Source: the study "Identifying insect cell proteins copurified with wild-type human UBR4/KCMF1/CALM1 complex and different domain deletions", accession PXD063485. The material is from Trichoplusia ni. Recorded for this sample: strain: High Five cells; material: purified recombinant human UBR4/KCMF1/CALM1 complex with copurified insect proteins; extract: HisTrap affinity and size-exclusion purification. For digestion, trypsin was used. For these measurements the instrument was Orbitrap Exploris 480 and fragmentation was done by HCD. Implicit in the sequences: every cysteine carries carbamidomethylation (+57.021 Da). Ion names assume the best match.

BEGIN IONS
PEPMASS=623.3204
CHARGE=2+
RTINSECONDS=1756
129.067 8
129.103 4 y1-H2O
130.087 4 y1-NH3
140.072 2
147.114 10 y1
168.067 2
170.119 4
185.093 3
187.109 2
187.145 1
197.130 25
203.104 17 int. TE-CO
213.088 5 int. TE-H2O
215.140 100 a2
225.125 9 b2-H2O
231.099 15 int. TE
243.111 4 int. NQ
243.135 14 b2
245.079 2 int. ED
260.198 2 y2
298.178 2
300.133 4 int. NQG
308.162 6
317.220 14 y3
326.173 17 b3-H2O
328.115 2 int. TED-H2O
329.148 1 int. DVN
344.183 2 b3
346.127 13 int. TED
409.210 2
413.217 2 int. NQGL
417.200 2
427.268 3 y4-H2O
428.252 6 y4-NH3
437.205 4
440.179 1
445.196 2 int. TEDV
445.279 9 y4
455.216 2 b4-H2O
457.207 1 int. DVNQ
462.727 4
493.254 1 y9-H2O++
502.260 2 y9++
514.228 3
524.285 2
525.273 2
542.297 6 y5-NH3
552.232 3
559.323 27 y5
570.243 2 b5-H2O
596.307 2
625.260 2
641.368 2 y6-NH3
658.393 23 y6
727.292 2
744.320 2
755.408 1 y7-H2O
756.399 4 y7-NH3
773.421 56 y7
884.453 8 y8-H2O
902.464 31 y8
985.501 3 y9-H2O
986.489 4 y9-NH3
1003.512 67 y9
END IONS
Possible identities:
1. EITEDVNQGLK: 99%
Mods: none | Elemental formula: C52H88N14O21 | Theoretical neutral mass: 1244.6248 Da | Precursor error: +1.1 ppm | Cleavages seen: 9 of 10 | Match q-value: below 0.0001 | Precursor neutral mass: 1244.626 Da | Order not fixed by the main ion series: E1-I2